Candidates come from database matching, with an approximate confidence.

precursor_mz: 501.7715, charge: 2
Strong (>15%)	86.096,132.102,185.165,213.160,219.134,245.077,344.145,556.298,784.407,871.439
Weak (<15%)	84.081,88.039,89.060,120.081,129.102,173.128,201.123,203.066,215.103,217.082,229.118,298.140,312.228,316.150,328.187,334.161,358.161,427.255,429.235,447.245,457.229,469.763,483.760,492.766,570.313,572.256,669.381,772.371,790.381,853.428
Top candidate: VLVDELDSL
Match probability: 90%
Other possibilities: LVEDLVDSL (5%)
Modified residues: none
Elemental formula: C44H75N9O17
Mass error: +0.4 ppm
Intensity explained: 90%
Bond coverage: 7 of 8
Source protein: Splicing factor 3B subunit 3 (SF3B3, Q15393)
Position in protein: 396-404
Organism: Homo sapiens
Order taken from the database: V1-L2
Labelled peaks (top candidate): 86.096 [immonium L/I] | 88.039 [immonium D] | 132.102 [y1] | 185.165 [a2] | 201.123 [y2-18] | 203.066 [int. DS] | 213.160 [b2] | 215.103 [int. VD] | 217.082 [int. DE-28] | 219.134 [y2] | 229.118 [int. LD] | 245.077 [int. DE] | 312.228 [b3] | 316.150 [y3-18] | 328.187 [int. LVD] | 334.161 [y3] | 344.145 [int. VDE] | 358.161 [int. DEL] | 427.255 [b4] | 429.235 [y4-18] | 447.245 [y4] | 457.229 [int. LVDE] | 492.766 [prec-18^2+] | 556.298 [b5] | 669.381 [b6] | 772.371 [y7-18] | 784.407 [b7] | 790.381 [y7] | 853.428 [b8-18] | 871.439 [b8]

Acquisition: The biological source of the sample is Homo sapiens. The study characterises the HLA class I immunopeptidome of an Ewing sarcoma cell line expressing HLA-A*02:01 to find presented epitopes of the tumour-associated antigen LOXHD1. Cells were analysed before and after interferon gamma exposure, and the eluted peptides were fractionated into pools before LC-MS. The sample: run type: fraction series; strain: SK-N-MC expressing HLA-A*02:01; material: cells; health: Ewing sarcoma; treatment: interferon gamma; dose: 100 IU/mL; time: 24 h; extract: HLA class I peptides (bb7.2 immunoprecipitation); fraction: 6. Measurement was carried out with no protease digestion. Tandem mass spectra were obtained on Orbitrap Fusion by means of HCD fragmentation.